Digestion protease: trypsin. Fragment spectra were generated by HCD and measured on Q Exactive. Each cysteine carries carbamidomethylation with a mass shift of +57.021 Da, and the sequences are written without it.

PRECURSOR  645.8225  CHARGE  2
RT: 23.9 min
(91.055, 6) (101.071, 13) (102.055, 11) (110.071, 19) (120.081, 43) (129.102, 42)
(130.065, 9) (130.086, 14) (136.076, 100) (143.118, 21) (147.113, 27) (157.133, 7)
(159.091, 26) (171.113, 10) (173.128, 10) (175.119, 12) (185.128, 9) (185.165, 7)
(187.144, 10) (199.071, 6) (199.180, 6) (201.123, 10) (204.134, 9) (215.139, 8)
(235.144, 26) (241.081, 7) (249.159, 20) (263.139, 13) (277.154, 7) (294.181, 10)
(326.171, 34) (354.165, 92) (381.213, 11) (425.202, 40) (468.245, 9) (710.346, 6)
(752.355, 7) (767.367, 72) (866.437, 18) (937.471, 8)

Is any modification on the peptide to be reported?
Affirmative: cyclisation to pyroglutamate on the N-terminus.

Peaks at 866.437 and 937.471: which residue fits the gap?
Measured gap 71.034 versus residue mass 71.037: a match to alanine (A).

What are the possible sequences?
(pyro)-QEIAVGNQSSFK (prob. 99%)

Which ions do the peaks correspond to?
147.113 -> y_1+; 294.181 -> y_2+; 381.213 -> y_3+; 468.245 -> y_4+; 710.346 -> y_6+; 767.367 -> y_7+; 866.437 -> y_8+; 937.471 -> y_9+; 241.081 -> b_2+; 354.165 -> b_3+; 425.202 -> b_4+; 129.102 -> y_1-H2O+; 130.086 -> y_1-NH3+; 277.154 -> y_2-NH3+; 326.171 -> a_3+; 143.118 -> int(AV-CO); 157.133 -> int(IA-CO); 171.113 -> int(AV); 185.128 -> int(IA); 101.071 -> immonium Q; 102.055 -> immonium E; 120.081 -> immonium F

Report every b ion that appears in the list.
b2, b3 and b4.